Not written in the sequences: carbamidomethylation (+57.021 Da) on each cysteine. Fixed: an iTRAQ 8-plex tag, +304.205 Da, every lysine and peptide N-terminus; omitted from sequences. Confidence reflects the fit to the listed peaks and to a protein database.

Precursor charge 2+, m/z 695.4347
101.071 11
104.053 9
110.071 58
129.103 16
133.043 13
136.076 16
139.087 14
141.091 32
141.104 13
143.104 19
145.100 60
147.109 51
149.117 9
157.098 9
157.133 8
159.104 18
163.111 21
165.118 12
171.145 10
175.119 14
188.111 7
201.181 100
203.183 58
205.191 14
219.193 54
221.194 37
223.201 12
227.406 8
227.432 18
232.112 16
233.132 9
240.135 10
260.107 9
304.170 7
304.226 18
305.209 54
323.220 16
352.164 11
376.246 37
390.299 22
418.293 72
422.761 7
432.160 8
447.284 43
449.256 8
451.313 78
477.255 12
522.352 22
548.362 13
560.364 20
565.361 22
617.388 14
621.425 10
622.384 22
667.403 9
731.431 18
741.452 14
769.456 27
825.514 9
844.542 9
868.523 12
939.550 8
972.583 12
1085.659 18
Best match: IFGFVAK
Confidence in the match: 99%
Mods: only the fixed ones; Precursor mass error: -6.7 ppm; Share of listed intensity explained: 28%; Backbone bonds with an ion: 6 of 6; Neutral mass: 1388.855 Da; Residues the ladder does not order: none
Annotated peaks: 451.313: y1; 418.293: b1; 305.209: cleaved tag; 769.456: b4; 622.384: b3; 565.361: b2; 390.299: a1; 522.352: y2; 741.452: a4; 972.583: y6; 868.523: b5; 352.164: FGF internal; 621.425: y3; 825.514: y5; 939.550: b6

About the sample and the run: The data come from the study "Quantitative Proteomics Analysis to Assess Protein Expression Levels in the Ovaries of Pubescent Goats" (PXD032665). Derived from Capra hircus. Experimental condition: strain: Anhui white goat; material: ovary; itraq mix: prepubertal and pubertal ovaries. Proteolytic enzyme: trypsin. Measured on Q Exactive HF.